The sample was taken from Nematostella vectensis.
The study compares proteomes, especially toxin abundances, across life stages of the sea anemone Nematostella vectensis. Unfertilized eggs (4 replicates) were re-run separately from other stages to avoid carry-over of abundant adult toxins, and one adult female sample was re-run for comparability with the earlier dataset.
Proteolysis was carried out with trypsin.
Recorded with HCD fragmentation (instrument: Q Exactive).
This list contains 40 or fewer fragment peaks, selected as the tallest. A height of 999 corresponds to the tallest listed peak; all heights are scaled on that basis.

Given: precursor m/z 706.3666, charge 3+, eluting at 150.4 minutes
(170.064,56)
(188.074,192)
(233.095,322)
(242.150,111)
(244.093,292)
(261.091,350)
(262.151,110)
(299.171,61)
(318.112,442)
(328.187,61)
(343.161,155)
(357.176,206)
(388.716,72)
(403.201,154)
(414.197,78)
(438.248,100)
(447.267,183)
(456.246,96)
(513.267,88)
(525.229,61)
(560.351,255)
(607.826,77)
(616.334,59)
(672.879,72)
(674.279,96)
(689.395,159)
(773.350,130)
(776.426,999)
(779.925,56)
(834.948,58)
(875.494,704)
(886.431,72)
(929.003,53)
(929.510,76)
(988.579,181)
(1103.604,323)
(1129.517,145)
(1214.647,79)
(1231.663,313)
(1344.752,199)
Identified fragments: [(262.151, "y2"), (447.267, "y3"), (560.351, "y4"), (689.395, "y5"), (776.426, "y6"), (388.716, "y6(2+)"), (875.494, "y7"), (438.248, "y7(2+)"), (988.579, "y8"), (1103.604, "y9"), (1231.663, "y10"), (616.334, "y10(2+)"), (1344.752, "y11"), (672.879, "y11(2+)"), (779.925, "y13(2+)"), (929.003, "y16(2+)"), (261.091, "b2"), (318.112, "b3"), (674.279, "b6"), (773.350, "b7"), (886.431, "b8"), (1129.517, "b10"), (1214.647, "y10-NH3"), (607.826, "y10-NH3(2+)"), (834.948, "y14-H2O(2+)"), (233.095, "a2"), (242.150, "internal-LQ"), (244.093, "internal-QD"), (299.171, "internal-GLQ"), (328.187, "internal-DVI"), (343.161, "internal-QDV"), (357.176, "internal-LQD"), (414.197, "internal-GLQD"), (456.246, "internal-LQDV"), (929.510, "y16(2+) M+1")]
Candidates, best first:
#1 MEGLQDVIQDIVSEIK(cam)SR - fairly high
Monoisotopic mass: 2116.0834 Da
Explained intensity: 92%
Bonds covered: 14 of 17
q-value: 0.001
From protein: Vitellogenin (NEMVEDRAFT_v1g205229, A7S177)